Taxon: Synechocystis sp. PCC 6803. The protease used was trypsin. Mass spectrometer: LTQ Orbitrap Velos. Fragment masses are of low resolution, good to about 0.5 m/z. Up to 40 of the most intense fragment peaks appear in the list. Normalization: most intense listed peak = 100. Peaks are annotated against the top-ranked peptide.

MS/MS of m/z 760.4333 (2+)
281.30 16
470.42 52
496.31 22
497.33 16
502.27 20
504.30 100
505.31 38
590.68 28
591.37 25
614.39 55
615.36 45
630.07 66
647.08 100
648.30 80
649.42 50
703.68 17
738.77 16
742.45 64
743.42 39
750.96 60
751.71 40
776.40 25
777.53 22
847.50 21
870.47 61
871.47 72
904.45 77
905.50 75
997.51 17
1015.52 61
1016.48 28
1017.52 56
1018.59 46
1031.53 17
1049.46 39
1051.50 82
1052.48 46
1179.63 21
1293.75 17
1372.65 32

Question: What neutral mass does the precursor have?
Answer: M = (m/z − 1.00728) × 2 = 1518.852 Da.

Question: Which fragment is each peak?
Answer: 502.27 (y4+); 743.42 (y6+); 871.47 (y7+); 750.96 (precursor-H2O++)

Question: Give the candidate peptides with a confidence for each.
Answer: {"LSHLTPQQLNQLK": "98%"}